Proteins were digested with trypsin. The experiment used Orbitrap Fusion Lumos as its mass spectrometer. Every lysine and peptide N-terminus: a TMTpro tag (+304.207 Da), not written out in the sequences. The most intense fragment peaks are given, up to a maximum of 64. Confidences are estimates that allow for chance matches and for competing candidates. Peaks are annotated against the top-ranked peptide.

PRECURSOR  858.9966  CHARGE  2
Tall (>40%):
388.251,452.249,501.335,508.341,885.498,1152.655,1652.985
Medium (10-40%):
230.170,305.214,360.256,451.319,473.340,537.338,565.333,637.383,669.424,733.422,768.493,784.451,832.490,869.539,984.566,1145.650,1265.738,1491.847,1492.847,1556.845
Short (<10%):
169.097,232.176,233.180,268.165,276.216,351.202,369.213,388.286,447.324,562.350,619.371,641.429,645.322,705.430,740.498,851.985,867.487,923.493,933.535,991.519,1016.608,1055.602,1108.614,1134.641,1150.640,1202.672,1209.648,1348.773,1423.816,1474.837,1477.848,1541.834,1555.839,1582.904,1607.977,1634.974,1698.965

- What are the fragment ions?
  451.319 = y1 +K, 508.341 = y2 +G, 637.383 = y3 +E, 784.451 = y4 +F, 885.498 = y5 +T, 984.566 = y6 +V, 1055.602 = y7 +A, 1152.655 = y8 +P, 1265.738 = y9 +L, 452.249 = b1 +M(ox), 565.333 = b2 +L, 733.422 = b4 +PA, 832.490 = b5 +V, 933.535 = b6 +T, 1209.648 = b8 +FE, 619.371 = y3-18, 867.487 = y5-18, 1134.641 = y8-18, 501.335 = b2-64, 669.424 = b4-64, 768.493 = b5-64, 869.539 = b6-64, 1016.608 = b7-64, 1145.650 = b8-64, 1202.672 = b9-64, 537.338 = a2, 705.430 = a4, 169.097 = PA internal, 268.165 = PAV internal, 369.213 = PAVT internal, 645.322 = PAVTFE internal, 305.214 = whole tag

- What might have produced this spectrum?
  M(ox)LPAVTFEGK (near certain)

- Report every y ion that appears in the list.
  y1, y2, y3, y4, y5, y6, y7, y8 and y9.

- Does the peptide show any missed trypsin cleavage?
  Missed sites: 0.

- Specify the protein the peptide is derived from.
  UDP-N-acetylhexosamine pyrophosphorylase-like protein 1 (Uap1l1, Q3TW96), residues 201 to 210.